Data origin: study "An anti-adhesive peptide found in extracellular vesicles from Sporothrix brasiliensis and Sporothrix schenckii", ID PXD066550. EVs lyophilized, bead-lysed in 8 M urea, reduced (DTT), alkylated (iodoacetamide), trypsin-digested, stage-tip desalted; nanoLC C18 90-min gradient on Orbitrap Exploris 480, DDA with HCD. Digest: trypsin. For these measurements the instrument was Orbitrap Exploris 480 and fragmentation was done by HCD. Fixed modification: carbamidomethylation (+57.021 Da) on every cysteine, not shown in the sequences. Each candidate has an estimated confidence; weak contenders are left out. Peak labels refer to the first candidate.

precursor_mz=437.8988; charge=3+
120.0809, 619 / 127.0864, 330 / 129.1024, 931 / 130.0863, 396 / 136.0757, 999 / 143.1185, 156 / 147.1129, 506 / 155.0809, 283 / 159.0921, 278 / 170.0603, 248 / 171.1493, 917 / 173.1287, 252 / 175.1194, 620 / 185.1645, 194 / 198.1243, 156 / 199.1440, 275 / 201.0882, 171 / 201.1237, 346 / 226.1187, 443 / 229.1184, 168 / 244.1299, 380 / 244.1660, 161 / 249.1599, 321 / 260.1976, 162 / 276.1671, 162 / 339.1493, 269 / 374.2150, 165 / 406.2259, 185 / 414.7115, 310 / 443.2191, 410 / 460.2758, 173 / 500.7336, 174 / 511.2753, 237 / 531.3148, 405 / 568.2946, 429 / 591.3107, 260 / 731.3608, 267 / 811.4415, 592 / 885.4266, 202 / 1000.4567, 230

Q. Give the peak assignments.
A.
y1: 175.1194
y3: 374.2150
y4: 511.2753
y5: 568.2946
y6: 731.3608
y7 2+: 414.7115
y8: 885.4266
y8 2+: 443.2191
y9: 1000.4567
y9 2+: 500.7336
a2: 185.1645
immonium Y: 136.0757

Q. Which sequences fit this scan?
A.
1. VLVDGPYGHAQR (0.99)

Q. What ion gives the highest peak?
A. m/z: 136.0757 | Ion: immonium Y | Description: the immonium ion of tyrosine

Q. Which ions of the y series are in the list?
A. y1, y3, y4, y5, y6, y7, y8 and y9.

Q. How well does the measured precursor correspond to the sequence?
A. The theoretical value, m/z 437.8983, yields a relative error of +1.1 ppm.

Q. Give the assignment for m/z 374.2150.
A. Peak m/z 374.2150 -> y3: the last 3 residues (AQR), charge 1+.